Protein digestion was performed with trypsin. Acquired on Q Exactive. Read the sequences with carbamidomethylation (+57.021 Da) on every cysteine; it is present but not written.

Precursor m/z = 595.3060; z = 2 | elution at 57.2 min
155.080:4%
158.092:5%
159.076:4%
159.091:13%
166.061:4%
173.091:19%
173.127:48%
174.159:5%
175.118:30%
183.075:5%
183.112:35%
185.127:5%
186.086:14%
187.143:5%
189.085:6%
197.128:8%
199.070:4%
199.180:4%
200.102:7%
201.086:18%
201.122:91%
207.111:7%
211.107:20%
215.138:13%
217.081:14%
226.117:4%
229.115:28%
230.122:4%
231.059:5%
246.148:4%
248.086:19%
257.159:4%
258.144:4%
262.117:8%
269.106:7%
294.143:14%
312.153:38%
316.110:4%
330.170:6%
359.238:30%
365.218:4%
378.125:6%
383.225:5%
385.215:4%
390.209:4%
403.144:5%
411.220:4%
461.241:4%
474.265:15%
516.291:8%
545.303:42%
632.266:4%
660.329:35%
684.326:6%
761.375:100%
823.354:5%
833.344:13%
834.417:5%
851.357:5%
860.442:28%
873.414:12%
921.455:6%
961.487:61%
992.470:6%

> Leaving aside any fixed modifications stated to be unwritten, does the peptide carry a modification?
No modification to report.

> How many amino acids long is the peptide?
11 amino acid residues.

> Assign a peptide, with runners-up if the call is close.
EVTVTDADIAR
Estimated probability: 99%
Other contenders: none found

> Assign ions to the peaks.
158.09 → y1-NH3
175.12 → y1
185.13 → int(IA)
189.09 → int(TD-CO)
199.07 → int(TD-H2O)
201.12 → a2
211.11 → b2-H2O
217.08 → int(TD)
229.12 → b2
312.15 → b3-H2O
359.24 → y3
403.14 → int(TDAD)
411.22 → b4-H2O
474.27 → y4
545.30 → y5
660.33 → y6
761.38 → y7
860.44 → y8
961.49 → y9

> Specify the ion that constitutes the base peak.
The signal at m/z 761.375 is annotated y7: the last 7 residues (TDADIAR), charge 1+.

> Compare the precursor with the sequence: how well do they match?
Theory gives m/z 595.3066; the error is then -1.0 ppm.

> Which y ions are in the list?
y1, y3, y4, y5, y6, y7, y8 and y9.

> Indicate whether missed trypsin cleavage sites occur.
The peptide contains none.